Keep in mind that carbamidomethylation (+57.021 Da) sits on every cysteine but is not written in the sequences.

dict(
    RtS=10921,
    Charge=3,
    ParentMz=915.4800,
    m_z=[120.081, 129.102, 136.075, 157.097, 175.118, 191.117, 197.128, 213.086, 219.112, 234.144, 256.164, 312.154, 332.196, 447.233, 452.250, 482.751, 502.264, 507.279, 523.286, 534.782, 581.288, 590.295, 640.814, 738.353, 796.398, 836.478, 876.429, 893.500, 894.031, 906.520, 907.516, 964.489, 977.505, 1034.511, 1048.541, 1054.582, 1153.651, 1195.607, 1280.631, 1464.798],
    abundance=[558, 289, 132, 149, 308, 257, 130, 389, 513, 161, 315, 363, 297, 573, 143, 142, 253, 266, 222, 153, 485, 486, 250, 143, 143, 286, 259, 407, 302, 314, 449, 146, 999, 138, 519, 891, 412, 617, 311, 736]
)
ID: (carb)-RGIHSAIDASQTPDVVFASILAAFSK
Match probability: 0.90
Competing matches: none in contention
Elemental formula: C122H194N34O38 | Monoisotopic mass: 2743.4293 Da | Intensity explained: 67% | Bond coverage: 12 of 25 | From protein: Adenylate kinase 2, mitochondrial (AK2, P54819) | Residues: 204-229 | Neutral mass: 2743.418 Da | Stretches of unproven order: R1-H4, S5-D8, S10-Q11, P13-V15, S19-L21, A23-F24, S25-K26
Marked peaks: 120.081: F immonium, 129.102: y1-H2O, 191.117: int FA-CO, 213.086: int PD, 219.112: int FA, 234.144: y2, 256.164: int LAA, 312.154: int PDV, 447.233: b8++, 452.250: y4, 482.751: b9++, 507.279: b4, 523.286: y5, 581.288: b11-H2O++, 590.295: b11++, 640.814: b12++, 738.353: b14-NH3++, 796.398: b15++, 836.478: y8, 876.429: b8-NH3, 907.516: y9, 964.489: b9, 1034.511: b10-NH3, 1054.582: y10, 1153.651: y11, 1280.631: b12, 1464.798: y14

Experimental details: Sampled organism(s): Homo sapiens. The sample: run type: fraction series; strain: HEK293; material: cells; dose: 1 mg peptide; fraction: 04. Proteins were digested with trypsin. Fragmented using HCD.